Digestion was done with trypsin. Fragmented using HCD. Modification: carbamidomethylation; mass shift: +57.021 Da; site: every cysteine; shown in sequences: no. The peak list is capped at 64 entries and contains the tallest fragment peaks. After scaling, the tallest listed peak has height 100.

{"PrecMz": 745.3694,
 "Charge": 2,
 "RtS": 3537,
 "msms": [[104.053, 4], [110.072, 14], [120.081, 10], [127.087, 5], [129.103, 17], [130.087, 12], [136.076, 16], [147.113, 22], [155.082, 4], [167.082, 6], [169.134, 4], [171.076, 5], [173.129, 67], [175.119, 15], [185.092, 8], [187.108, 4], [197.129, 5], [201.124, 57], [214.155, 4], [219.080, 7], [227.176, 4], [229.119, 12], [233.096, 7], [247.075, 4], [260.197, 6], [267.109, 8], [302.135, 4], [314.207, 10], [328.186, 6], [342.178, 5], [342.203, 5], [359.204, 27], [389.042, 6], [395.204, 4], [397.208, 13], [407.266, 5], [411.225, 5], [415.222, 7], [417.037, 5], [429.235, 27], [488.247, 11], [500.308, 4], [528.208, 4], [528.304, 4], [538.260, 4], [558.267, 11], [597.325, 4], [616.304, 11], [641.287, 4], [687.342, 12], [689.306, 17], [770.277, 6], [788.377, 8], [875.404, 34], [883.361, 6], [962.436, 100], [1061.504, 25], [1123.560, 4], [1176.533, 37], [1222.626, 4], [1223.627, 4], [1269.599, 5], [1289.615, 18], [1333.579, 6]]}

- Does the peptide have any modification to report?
  No, there is none to report.

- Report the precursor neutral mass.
  Take the m/z, subtract 1.00728, multiply what remains by 2, and you get 1488.724 Da.

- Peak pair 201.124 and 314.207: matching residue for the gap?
  That is a gap of 113.083, so it matches leucine or isoleucine (L/I) (residue mass 113.084).

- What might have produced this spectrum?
  SILDVSMGAQEPSR, 0.99

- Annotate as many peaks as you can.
  immonium M = 104.053, int(PS-H2O) = 167.082, a2 = 173.129, y1 = 175.119, int(PS) = 185.092, int(VS) = 187.108, b2 = 201.124, int(SM) = 219.080, int(IL) = 227.176, int(LD) = 229.119, int(DVS) = 302.135, b3 = 314.207, int(LDV) = 328.186, y3-NH3 = 342.178, int(ILD) = 342.203, y3 = 359.204, b4-H2O = 411.225, int(LDVS) = 415.222, b4 = 429.235, y4 = 488.247, a5 = 500.308, b5 = 528.304, b6-H2O = 597.325, y5 = 616.304, y6 = 687.342, y8 = 875.404, y9 = 962.436, y10 = 1061.504, y11 = 1176.533, y12 = 1289.615

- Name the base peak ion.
  m/z 962.436: y9, the last 9 residues (SMGAQEPSR), charge 1+.

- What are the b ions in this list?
  b2, b3, b4 and b5.